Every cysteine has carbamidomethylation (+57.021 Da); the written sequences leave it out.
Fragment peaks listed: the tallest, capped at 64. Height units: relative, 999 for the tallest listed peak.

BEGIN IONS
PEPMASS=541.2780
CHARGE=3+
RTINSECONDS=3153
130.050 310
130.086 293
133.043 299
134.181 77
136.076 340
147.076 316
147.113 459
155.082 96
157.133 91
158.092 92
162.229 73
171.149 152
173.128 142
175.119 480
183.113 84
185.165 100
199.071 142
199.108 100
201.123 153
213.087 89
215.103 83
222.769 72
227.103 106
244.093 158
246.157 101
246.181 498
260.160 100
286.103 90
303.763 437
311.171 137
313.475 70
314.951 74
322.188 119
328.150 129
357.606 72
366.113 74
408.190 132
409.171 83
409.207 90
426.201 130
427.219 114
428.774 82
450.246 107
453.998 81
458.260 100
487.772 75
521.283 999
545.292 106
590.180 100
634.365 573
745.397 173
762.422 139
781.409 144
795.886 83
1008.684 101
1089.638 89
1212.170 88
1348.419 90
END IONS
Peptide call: ENISISSEQLAQFR [0.99]
Elemental formula: C69H112N20O25; Calculated mass: 1620.8107 Da; Error: +0.9 ppm; Matched intensity: 30%; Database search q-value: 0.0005; Protein match: Carbonic anhydrase (CA1, F6ZBG0); Taxon: Equus caballus; Measured neutral mass: 1620.812 Da
Labelled peaks:
* 521.28 = y4
* 634.37 = y5
* 175.12 = y1
* 745.40 = y6-NH3
* 244.09 = b2
* 762.42 = y6
* 426.20 = b4-H2O
* 322.19 = y2
* 450.25 = y3
* 158.09 = y1-NH3

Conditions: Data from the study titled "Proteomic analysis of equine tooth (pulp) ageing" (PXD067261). Origin (species): Equus caballus. Conditions of this sample: material: dental pulp of cheek tooth; extract: guanidine hydrochloride extract. The protease here was trypsin. The data come from Q Exactive HF.